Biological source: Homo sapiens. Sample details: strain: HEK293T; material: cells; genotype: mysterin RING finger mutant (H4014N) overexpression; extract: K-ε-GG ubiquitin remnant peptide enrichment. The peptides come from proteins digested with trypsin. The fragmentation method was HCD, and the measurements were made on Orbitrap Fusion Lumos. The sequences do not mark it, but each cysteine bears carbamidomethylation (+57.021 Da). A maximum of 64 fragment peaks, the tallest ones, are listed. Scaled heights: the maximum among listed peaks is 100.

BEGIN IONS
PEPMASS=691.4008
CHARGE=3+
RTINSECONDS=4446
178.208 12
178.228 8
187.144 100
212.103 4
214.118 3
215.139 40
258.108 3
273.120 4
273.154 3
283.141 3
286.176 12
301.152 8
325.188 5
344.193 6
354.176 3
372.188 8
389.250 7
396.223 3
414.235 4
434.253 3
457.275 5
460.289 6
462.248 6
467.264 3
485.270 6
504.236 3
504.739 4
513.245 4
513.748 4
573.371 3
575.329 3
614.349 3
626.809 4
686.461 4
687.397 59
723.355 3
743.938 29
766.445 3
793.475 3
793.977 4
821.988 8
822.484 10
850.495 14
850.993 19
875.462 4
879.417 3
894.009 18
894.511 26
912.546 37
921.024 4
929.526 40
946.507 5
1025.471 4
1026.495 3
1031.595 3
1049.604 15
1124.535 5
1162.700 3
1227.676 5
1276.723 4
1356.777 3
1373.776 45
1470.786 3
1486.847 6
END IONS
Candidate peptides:
- TIASGGVLPNIHPELLAK[GG]K (0.90)
- TIASGGVLPNIHPELLAKK[GG] (0.05)
Positional isomers that this scan does not fully resolve.
Chemical formula: C93H158N26O27; Calculated monoisotopic mass: 2071.1790 Da; Error: +0.8 ppm; Bonds covered: 15 of 18; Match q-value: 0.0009; Source protein: Core histone macro-H2A.1 (MACROH2A1, O75367); Organism: Homo sapiens; Neutral mass: 2071.181 Da; Termini: one end was not made by the enzyme; Order taken from the database: T1-I2, P13-E14, K18-K19
Peak annotations for the leading candidate:
* 187.144 = a2
* 212.103 = int. PN
* 214.118 = int. GGV
* 215.139 = b2
* 273.120 = int. ASGG
* 286.176 = b3
* 301.152 = int. SGGV
* 325.188 = int. LPN
* 389.250 = y2
* 460.289 = y3
* 462.248 = int. PNIH
* 573.371 = y4
* 686.461 = y5
* 687.397 = y11++
* 743.938 = y12++
* 766.445 = int. PELLAK[GG]
* 793.475 = y13++
* 793.977 = y13++ isotope
* 821.988 = y14++
* 822.484 = y14++ isotope
* 850.495 = y15++
* 850.993 = y15++ isotope
* 894.009 = y16++
* 894.511 = y16++ isotope
* 912.546 = y7
* 921.024 = y17-NH3++
* 929.526 = y17++
* 1031.595 = y8-H2O
* 1049.604 = y8
* 1162.700 = y9
* 1276.723 = y10
* 1356.777 = y11-NH3
* 1373.776 = y11
* 1486.847 = y12